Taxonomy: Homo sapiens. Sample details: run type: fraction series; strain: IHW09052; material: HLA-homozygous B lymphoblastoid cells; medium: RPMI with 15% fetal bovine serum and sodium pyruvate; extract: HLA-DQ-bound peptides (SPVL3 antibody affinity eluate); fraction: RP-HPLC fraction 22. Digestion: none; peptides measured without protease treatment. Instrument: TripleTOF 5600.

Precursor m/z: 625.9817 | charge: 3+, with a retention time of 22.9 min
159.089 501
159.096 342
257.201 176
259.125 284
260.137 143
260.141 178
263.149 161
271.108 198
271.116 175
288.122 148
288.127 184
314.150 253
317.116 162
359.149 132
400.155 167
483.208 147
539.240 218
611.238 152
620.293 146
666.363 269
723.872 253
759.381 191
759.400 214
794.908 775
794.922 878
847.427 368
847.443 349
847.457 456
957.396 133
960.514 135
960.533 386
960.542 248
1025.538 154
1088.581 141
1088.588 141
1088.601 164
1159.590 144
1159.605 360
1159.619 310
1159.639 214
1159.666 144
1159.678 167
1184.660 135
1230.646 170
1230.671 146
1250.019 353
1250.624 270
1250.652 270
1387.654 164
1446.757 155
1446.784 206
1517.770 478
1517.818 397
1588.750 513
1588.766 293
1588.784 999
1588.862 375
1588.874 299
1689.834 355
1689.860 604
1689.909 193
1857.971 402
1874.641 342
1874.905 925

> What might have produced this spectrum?
WTAADTAAQITQRKWE
P(correct): 99%

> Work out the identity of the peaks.
1588.784 = y14, 794.908 = y14++, 1689.860 = y15, 159.089 = immonium W, 1517.770 = y13, 960.533 = y7, 847.443 = y6, 1159.619 = y9, 666.363 = y11++, 723.872 = y12++, 759.381 = y13++, 260.141 = a2, 1446.757 = y12, 288.122 = internal-ADT, 1230.671 = y10, 1088.588 = y8

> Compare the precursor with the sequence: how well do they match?
The m/z calculates to 625.9831, so the error is -2.3 ppm.

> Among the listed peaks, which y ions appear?
y6, y7, y8, y9, y10, y11, y12, y13, y14 and y15.

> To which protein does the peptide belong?
HLA class I histocompatibility antigen, B alpha chain (HLA-B, P01889), residues 157 to 172.

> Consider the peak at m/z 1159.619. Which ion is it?
m/z 1159.619 is due to y9, that is, the last 9 residues (AQITQRKWE), charge 1+.